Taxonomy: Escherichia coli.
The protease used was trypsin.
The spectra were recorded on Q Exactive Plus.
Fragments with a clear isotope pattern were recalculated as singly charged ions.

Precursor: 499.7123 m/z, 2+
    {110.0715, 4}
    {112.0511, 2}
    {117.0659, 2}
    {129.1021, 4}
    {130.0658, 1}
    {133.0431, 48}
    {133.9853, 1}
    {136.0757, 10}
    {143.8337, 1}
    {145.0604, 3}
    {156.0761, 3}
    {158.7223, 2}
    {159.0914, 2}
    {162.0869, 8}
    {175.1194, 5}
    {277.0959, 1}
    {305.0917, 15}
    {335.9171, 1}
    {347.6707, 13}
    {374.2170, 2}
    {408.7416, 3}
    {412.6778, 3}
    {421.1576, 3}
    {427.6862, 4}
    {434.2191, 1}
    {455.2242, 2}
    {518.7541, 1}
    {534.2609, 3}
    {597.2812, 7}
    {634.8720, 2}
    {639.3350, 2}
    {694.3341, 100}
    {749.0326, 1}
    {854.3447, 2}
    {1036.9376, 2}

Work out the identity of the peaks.
175.1194 y1, 434.2191 y3, 597.2812 y4, 694.3341 y5, 347.6707 y5^2, 427.6862 y6^2, 145.0604 b2, 305.0917 b3, 117.0659 a2, 277.0959 a3, 421.1576 internal C(cam)PY, 133.0431 imm(C(cam)), 136.0757 imm(Y)

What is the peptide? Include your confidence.
SGC(cam)PYC(cam)VR - 99%

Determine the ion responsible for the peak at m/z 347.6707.
That peak, m/z 347.6707, is y5^2: the last 5 residues (PYCVR), charge 2+.